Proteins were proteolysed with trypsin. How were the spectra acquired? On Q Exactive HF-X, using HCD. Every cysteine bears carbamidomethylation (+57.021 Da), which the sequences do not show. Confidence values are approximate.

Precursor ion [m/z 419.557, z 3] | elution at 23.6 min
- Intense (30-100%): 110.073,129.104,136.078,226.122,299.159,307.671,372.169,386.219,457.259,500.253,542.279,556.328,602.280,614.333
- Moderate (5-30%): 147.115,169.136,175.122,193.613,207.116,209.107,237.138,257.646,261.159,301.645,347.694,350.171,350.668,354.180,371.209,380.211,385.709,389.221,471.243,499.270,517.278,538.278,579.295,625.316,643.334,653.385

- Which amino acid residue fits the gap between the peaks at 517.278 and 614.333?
  Peak-to-peak difference 97.055; matches proline (P), residue mass 97.053.

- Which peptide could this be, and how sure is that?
  YAHVATPQQNK
Match confidence: 99%

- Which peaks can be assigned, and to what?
  110.073: immonium H
129.104: y(1)-H2O
136.078: immonium Y
147.115: y(1)
207.116: a(2)
209.107: internal-AH
226.122: internal-PQ
237.138: internal-HV
261.159: y(2)
299.159: y(5)-NH3++
307.671: y(5)++
354.180: internal-PQQ
371.209: y(3)-H2O
372.169: b(3)
389.221: y(3)
471.243: b(4)
499.270: y(4)-H2O
500.253: y(4)-NH3
517.278: y(4)
542.279: b(5)
614.333: y(5)
625.316: b(6)-H2O
643.334: b(6)
Apparently also in the isolation window: RPGSM(+15.99)GPVAPNR (3+), giving y(1) 175.122, y(3) 386.219, y(4) 457.259, y(5) 556.328, b(6) 602.280, y(6) 653.385